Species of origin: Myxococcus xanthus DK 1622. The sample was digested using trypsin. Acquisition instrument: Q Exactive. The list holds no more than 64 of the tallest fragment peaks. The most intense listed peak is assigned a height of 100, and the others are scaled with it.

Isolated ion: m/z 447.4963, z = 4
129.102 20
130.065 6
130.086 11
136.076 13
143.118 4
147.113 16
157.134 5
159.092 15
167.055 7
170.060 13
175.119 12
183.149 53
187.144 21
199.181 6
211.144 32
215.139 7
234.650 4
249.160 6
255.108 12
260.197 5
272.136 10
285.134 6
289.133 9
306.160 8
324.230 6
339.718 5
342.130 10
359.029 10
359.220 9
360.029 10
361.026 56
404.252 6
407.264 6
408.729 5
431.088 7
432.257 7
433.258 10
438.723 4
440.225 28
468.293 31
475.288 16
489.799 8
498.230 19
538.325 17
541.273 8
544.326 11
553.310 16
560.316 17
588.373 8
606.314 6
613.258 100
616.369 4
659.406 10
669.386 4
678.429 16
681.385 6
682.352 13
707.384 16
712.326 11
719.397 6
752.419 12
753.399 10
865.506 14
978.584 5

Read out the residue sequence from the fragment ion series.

The precursor m/z of 447.4963 at charge 4+ translates to a neutral mass of 1785.956 Da.

The y ladder begins at 19.018 (water plus a proton) and is read from the C-terminus:
y1 147.113: +128.095 = K
y2 260.197: +113.084 = L/I
y3 407.264: +147.067 = F
y4 544.326: +137.062 = H
y5 681.385: +137.059 = H
y6 752.419: +71.034 = A
y7 865.506: +113.087 = L/I
y8 978.584: +113.078 = L/I
Subtract the last y ion from the whole peptide (MH+): 808.38 = a stretch of undetermined residues

b-ion series, N-terminus onward, starting at 1.007 (a proton):
b2 272.136: +271.129 = possibly D + R (order not shown)
b4 498.230: +226.094 = possibly E + P (order not shown)
b5 613.258: +115.028 = D
b6 712.326: +99.068 = V

b 712.326 plus y 978.584 differs from the neutral mass plus two protons by 97.06 = P

From these steps alone: {271.129}{226.094}DVPLLAHHFLK. Read L as L or I.

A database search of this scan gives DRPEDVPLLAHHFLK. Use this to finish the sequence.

271.129 Da is DR, whose residues add up to 271.128.
226.094 Da is PE, whose residues add up to 226.095.
Peptide mass: 1785.953 Da (calculated).

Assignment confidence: very high
Assigned peaks: [(129.102, "y1-H2O"), (130.086, "y1-NH3"), (147.113, "y1"), (255.108, "b2-NH3"), (260.197, "y2"), (272.136, "b2"), (324.230, "int(PLL)"), (342.130, "int(PED)"), (359.220, "y9+++"), (407.264, "y3"), (433.258, "y7++"), (489.799, "y8++"), (498.230, "b4"), (538.325, "y9++"), (544.326, "y4"), (613.258, "b5"), (669.386, "int(PLLAHH)"), (681.385, "y5"), (712.326, "b6"), (752.419, "y6"), (865.506, "y7"), (978.584, "y8")]
Probable co-eluting peptide: RAPDIEALAASVK, charge 3, m/z 447.59; its peaks: y4 404.252, b4 440.225, y5 475.288, b5 553.310, y6 588.373, y7 659.406, b6 682.352